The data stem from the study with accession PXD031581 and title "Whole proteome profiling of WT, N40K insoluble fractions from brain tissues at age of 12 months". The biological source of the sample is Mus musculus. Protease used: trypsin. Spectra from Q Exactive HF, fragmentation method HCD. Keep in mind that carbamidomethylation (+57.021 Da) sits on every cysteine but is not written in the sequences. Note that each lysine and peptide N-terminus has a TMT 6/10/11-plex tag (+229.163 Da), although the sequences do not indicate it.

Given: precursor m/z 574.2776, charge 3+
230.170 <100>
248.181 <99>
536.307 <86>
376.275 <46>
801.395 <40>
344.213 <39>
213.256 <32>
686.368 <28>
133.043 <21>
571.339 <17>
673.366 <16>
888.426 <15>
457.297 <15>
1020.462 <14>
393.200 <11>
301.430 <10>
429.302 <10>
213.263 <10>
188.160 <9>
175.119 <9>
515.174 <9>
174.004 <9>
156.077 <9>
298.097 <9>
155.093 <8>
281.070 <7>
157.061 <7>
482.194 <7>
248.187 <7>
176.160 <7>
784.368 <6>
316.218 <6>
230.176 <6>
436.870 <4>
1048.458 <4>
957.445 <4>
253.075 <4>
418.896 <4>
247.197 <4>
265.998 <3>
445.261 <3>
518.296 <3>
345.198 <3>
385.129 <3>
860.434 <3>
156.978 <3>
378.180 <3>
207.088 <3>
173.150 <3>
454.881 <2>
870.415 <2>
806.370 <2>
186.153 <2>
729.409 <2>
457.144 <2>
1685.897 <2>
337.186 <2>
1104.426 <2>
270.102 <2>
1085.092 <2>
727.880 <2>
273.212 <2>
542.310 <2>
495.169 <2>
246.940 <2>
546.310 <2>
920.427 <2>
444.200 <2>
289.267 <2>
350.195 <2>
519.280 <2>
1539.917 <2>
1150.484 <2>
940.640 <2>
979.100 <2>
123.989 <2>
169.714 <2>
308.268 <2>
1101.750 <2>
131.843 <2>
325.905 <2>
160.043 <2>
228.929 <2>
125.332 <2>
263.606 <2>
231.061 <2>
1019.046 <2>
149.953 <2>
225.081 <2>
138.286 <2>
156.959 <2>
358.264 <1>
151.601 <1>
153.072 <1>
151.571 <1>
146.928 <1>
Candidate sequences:
1. NLNDDSCHCK	firm
Modifications: only the fixed ones
Elemental formula: C63[13C]8H115N19[15N]2O24S2
Calculated monoisotopic mass: 1719.8074 Da
Mass error: +2.1 ppm
Bonds covered: 9 of 9
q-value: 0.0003
Measured neutral mass: 1719.811 Da
Order not shown by the fragments: none
Marked peaks: y1 376.275, y2 536.307, y3 673.366, y3++ 337.186, y5 920.427, y7 1150.484, b1 344.213, b2 457.297, b3 571.339, b4 686.368, b5 801.395, b6 888.426, b7 1048.458, y1-H2O 358.264, y2-H2O 518.296, y2-NH3 519.280, b5-NH3 784.368, b6-H2O 870.415, a1 316.218, a2 429.302, a6 860.434, a7 1020.462, internal-SCH 385.129, immonium C(cam) 133.043, cleaved tag 230.170